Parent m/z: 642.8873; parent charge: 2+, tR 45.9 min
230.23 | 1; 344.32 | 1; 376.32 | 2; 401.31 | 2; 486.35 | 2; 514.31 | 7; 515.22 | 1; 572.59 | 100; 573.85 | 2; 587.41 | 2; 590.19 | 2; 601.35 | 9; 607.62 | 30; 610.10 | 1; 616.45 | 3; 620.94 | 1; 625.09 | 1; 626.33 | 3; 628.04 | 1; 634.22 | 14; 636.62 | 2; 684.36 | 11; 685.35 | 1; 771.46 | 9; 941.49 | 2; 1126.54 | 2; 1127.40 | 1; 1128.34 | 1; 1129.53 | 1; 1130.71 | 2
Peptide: [TMT6plex]-NGISPPNK[TMT6plex] (99%)
Modified residues: a TMT 6/10/11-plex tag on the N-terminus and a TMT 6/10/11-plex tag on K8; Molecular formula: C51[13C]8H99N13[15N]2O16; Explained intensity: 27%; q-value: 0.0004; Protein match: Adenomatous polyposis coli protein (Apc, Q61315); Species: Mus musculus
Ion assignments:
376.32: y(1)
486.35: a(3)
514.31: b(3)
515.22: b(3) iso1
587.41: y(3)
601.35: b(4)
634.22: precursor-H2O(2+)
684.36: y(4)
685.35: y(4) iso1
771.46: y(5)

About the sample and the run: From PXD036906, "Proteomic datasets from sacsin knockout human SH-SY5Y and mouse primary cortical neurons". The biological material was derived from Mus musculus. Proteolysis was carried out with trypsin. Fragmentation technique: CID. The fragment scans are low resolution (about ±0.5 m/z).